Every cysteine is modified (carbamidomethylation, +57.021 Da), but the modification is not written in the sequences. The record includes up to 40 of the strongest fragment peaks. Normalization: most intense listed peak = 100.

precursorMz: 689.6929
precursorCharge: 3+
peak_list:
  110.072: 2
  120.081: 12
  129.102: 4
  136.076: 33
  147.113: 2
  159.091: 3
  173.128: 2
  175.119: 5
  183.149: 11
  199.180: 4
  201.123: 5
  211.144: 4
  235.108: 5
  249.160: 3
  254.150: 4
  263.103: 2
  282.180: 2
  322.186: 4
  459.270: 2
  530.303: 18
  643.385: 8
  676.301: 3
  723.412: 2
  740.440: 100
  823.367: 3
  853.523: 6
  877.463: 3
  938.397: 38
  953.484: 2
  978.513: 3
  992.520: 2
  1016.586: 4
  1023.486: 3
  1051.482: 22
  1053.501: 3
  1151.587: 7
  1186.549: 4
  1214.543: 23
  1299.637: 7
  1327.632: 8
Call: DFFREQDIYLPIANVAR
How sure: very strong, 99%
PTMs: none; Precursor error: -0.8 ppm; Share of listed intensity explained: 85%; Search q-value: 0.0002; From protein: Nuclear transcription factor Y, beta a isoform X1 (nfyba, A0AC58J6J3); Species: Danio rerio
Identified fragments: 120.081 imm. F; 136.076 imm. Y; 175.119 y1; 183.149 LP-CO internal; 211.144 LP internal; 235.108 a2; 263.103 b2; 282.180 PIA internal; 459.270 y4; 530.303 y5; 643.385 y6; 723.412 y7-NH3; 740.440 y7; 823.367 b6; 853.523 y8; 938.397 b7; 1016.586 y9; 1023.486 a8; 1051.482 b8; 1186.549 a9; 1214.543 b9; 1299.637 a10; 1327.632 b10

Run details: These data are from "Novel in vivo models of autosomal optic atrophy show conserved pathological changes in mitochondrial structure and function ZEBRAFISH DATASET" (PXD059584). The analysed material came from Danio rerio. Conditions of this sample: material: larval heads. The peptides result from digestion with trypsin. Instrument used: Q Exactive. Where isotope peaks gave a fragment's charge, it was converted to its singly charged m/z.